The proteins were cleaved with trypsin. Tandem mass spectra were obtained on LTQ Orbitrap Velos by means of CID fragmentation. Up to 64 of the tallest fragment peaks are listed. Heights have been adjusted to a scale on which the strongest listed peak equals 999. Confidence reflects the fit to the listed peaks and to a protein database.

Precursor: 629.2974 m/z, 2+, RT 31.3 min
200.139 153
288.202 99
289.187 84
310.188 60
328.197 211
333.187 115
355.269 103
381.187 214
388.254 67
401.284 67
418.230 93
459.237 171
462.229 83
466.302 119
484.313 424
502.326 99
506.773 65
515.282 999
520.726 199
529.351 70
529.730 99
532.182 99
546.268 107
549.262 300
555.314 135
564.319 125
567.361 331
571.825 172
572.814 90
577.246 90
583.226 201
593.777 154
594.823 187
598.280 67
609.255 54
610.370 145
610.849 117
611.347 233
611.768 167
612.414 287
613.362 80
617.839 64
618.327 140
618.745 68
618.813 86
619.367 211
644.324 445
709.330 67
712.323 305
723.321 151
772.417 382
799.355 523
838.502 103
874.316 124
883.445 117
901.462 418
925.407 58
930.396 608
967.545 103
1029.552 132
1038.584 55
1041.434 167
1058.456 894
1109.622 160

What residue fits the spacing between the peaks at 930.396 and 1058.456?
Between the peaks lies a gap of 128.060, matching glutamine (Q), for which the residue mass is 128.059.

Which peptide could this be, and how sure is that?
- AKQMSYSESAR (99%)

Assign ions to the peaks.
1058.456 [y9] | 930.396 [y8] | 799.355 [y7] | 712.323 [y6] | 549.262 [y5] | 328.197 [b3] | 520.726 [y9-18^2] | 459.237 [b4] | 1041.434 [y9-17] | 593.777 [y10^2] | 200.139 [b2] | 333.187 [y3] | 546.268 [b5] | 529.730 [y9^2] | 462.229 [y4] | 709.330 [b6] | 310.188 [b3-18] | 925.407 [b8]

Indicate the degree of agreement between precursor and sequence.
m/z calculated: 629.2982. Resulting error: -1.3 ppm.

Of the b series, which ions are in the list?
b2, b3, b4, b5, b6 and b8.

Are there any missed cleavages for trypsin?
1; cleavage was missed after K2.